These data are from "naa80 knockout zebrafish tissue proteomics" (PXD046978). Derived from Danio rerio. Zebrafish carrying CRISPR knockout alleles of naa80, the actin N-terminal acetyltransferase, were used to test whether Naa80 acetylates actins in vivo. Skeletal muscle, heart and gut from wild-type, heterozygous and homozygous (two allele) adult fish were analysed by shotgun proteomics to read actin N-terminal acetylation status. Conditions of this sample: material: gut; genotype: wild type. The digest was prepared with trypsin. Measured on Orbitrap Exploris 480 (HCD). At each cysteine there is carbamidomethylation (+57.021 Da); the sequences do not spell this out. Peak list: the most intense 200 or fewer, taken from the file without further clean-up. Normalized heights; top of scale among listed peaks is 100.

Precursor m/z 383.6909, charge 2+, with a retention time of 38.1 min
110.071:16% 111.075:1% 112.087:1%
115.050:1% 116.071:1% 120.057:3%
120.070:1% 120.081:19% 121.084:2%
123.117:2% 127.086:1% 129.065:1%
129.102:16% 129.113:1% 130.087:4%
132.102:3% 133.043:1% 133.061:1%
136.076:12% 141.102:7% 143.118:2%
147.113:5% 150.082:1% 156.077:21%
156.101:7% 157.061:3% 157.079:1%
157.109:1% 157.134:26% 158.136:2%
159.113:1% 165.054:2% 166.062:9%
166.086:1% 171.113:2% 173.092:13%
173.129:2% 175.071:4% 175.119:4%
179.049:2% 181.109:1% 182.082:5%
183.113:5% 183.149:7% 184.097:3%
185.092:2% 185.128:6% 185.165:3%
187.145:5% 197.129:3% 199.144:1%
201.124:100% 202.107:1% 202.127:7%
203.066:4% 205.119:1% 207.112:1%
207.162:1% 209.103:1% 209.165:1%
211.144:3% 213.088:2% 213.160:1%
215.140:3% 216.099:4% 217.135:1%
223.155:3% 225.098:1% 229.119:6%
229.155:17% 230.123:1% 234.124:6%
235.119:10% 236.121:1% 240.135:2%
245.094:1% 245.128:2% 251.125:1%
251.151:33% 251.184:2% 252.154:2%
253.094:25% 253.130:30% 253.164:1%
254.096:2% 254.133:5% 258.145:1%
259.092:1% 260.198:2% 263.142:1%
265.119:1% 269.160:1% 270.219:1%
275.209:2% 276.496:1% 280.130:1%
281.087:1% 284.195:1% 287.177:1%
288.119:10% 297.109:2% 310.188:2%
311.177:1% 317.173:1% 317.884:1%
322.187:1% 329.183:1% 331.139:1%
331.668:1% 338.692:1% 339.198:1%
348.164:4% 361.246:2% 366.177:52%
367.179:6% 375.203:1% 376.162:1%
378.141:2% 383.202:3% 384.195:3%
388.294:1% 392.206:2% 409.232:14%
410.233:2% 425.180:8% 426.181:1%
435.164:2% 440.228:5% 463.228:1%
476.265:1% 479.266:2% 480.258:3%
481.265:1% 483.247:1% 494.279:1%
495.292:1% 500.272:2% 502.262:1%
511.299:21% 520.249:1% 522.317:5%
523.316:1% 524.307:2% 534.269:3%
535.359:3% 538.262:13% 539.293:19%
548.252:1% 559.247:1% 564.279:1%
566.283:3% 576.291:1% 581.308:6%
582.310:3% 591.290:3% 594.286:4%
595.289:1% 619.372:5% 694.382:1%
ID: unknown